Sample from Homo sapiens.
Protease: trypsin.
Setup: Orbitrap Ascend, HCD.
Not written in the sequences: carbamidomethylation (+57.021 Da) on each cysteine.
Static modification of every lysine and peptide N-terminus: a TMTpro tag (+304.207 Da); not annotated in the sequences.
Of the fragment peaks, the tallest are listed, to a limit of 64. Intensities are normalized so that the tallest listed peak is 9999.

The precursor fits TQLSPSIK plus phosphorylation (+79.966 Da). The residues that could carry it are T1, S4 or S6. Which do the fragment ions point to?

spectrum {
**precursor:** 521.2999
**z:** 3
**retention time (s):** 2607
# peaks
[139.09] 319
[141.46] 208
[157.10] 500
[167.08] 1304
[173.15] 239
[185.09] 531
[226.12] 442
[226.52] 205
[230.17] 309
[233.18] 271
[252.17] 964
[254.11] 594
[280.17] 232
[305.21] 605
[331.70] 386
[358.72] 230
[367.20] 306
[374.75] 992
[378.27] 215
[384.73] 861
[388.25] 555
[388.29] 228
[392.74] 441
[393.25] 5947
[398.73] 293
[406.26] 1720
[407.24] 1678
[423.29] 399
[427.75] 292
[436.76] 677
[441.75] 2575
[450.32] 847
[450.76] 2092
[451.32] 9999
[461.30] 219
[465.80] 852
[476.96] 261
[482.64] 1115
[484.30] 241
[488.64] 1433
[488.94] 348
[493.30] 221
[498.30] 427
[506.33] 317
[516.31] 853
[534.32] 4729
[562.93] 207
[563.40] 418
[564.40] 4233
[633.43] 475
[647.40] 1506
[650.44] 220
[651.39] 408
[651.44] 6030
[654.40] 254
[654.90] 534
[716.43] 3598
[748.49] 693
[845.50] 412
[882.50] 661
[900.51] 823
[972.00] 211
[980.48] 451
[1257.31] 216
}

The peptide is TQLS[Phospho]PSIK, with the modification on S4. S4 fits y(4)++ at 374.75, y(3) at 651.44 and y(4) at 748.49; the alternative, S6, fails to. ion(s): b(1) at 406.26, b(2) at 534.32 and b(3) at 647.40 | fits: S4 | does not fit: T1.

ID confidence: 99%
Peak labels:
451.32 y(1)
564.40 y(2)
651.44 y(3)
748.49 y(4)
374.75 y(4)++
406.26 b(1)
534.32 b(2)
647.40 b(3)
633.43 y(3)-H2O
465.80 y(6)-H3PO4++
516.31 b(2)-H2O
716.43 b(4)-H3PO4
900.51 b(6)-H3PO4
980.48 b(6)-H2O
378.27 a(1)
506.33 a(2)
488.64 parent-H3PO4+++
157.10 int(PS-CO)
167.08 int(PS-H2O)
185.09 int(PS)
305.21 whole tag